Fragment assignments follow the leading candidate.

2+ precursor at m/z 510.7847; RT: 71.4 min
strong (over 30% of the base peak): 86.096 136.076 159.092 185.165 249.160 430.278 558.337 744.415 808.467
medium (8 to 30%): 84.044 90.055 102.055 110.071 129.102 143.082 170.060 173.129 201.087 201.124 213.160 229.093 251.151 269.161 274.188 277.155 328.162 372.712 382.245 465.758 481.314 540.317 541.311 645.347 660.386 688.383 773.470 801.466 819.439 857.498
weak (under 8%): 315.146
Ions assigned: 274.188 (y2 +RV) | 430.278 (y4 +GV) | 558.337 (y5 +Q) | 744.415 (y6 +W) | 372.712 (y6(2+)) | 857.498 (y7 +L) | 277.155 (b2 +YL) | 541.311 (y5-NH3) | 249.160 (a2) | 315.146 (internal WQ) | 84.044 (imm Q-NH3) | 86.096 (imm L/I) | 136.076 (imm Y) | 159.092 (imm W)
Possible identities:
* YLWQGVRV (confident)
Formula: C49H73N13O11
Bond coverage: 5 of 7
Protein: Translation initiation factor eIF2B subunit epsilon (EIF2B5, Q13144)
Protein positions: 395-402
Organism: Homo sapiens
Measured neutral mass: 1019.555 Da
Residues whose order the peaks leave open: G5-V6, R7-V8
Probable co-eluting peptide: VLNNVVIHL [z=2] - 213.160 (b2) | 269.161 (y2) | 382.245 (y3) | 481.314 (y4) | 540.317 (b5) | 808.467 (y7)

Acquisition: Sample species: Homo sapiens. Recorded for this sample: run type: fraction series; strain: SK-N-MC expressing HLA-A*02:01; material: cells; health: Ewing sarcoma; treatment: interferon gamma; dose: 100 IU/mL; time: 24 h; extract: HLA class I peptides (bb7.2 immunoprecipitation); fraction: 6. Keep in mind that nobody digested this sample with a protease before measuring it. Spectra from Orbitrap Fusion, fragmentation method HCD.